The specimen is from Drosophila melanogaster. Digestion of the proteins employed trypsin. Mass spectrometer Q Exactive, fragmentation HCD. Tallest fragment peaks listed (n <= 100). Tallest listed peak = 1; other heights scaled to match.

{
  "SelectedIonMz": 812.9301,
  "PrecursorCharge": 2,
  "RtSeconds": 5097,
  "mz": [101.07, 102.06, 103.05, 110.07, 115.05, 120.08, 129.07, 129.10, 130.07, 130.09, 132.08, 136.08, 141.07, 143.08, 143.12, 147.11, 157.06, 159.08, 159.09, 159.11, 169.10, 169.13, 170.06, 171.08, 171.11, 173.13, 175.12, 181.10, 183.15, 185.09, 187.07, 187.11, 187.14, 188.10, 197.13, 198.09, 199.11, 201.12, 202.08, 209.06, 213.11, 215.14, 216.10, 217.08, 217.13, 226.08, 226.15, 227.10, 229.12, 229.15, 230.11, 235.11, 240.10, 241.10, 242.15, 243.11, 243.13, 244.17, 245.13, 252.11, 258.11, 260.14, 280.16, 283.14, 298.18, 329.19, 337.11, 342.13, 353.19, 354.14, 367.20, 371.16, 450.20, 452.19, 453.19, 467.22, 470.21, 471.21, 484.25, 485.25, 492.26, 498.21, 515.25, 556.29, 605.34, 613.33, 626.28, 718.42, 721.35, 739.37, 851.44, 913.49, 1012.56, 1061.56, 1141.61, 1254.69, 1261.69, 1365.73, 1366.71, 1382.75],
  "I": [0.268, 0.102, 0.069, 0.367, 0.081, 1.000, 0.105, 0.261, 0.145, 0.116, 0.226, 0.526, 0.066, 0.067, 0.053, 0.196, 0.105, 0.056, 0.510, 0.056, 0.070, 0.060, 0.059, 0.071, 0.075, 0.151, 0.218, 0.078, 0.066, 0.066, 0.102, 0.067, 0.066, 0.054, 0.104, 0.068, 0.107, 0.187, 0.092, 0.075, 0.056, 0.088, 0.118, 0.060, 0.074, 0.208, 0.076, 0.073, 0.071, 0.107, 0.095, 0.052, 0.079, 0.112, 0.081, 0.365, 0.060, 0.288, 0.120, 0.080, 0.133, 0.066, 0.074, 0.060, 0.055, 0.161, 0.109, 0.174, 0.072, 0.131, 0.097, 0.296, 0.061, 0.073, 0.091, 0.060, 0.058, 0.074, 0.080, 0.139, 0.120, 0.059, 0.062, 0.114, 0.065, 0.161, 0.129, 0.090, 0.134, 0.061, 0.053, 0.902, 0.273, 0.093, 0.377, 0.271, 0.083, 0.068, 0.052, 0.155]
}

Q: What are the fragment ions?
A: 175.12 y1 +R | 485.25 y3 +FY | 556.29 y4 +A | 913.49 y7 +PFI | 1012.56 y8 +V | 1141.61 y9 +E | 1254.69 y10 +L | 1382.75 y11 +Q | 243.11 b2 +NQ | 371.16 b3 +Q | 484.25 b4 +L | 1365.73 y11-NH3 | 226.08 b2-NH3 | 354.14 b3-NH3 | 467.22 b4-NH3 | 101.07 immonium Q | 102.06 immonium E | 120.08 immonium F | 136.08 immonium Y

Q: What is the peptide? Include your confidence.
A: {"NQQLEVPFIAFYR": "very high"}

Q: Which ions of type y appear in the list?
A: y1, y3, y4, y7, y8, y9, y10 and y11.

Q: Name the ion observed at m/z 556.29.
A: The ion y4 gives the peak at m/z 556.29; it corresponds to the last 4 residues (AFYR), charge 1+.

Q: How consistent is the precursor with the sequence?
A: The m/z calculates to 812.9277, so the error is +2.9 ppm.

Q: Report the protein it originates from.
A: Transcription elongation factor SPT6 (Spt6, Q9W420), residues 358 to 370 (shared; other genes: 1).